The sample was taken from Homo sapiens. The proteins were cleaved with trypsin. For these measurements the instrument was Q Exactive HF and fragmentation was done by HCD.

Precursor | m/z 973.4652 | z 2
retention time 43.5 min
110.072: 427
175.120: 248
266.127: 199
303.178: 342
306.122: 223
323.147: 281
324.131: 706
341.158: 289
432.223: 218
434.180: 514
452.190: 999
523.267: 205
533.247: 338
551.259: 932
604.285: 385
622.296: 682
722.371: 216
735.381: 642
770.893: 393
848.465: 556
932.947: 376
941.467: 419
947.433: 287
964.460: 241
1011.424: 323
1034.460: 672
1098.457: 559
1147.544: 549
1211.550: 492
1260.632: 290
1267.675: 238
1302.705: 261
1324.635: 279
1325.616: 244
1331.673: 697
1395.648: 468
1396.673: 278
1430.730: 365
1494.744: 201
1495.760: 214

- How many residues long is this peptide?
  Residues: 17.

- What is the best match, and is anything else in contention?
  EGHQVALLSGEM(ox)M(ox)VEQR (99%)

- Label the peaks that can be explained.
  452.190 = b4, 551.259 = b5, 324.131 = b3, 1331.673 = y12-64, 622.296 = b6, 1034.460 = y9-64, 735.381 = b7, 1098.457 = y9, 848.465 = b8, 1147.544 = y10-64, 434.180 = b4-18, 1211.550 = y10, 1395.648 = y12, 110.072 = imm H, 941.467 = p-64(2+), 604.285 = b6-18, 1430.730 = y13-64, 303.178 = y2, 533.247 = b5-18, 1011.424 = y8, 1260.632 = y11-64, 947.433 = y8-64, 323.147 = int GHQ, 1324.635 = y11, 175.120 = y1, 964.460 = p-18(2+), 306.122 = b3-18, 432.223 = y3, 1495.760 = y13+i, 523.267 = a5, 1494.744 = y13, 266.127 = int HQ

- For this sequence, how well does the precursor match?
  The mass error is +6.4 ppm, as the calculated m/z is 973.4590.

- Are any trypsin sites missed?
  There are none.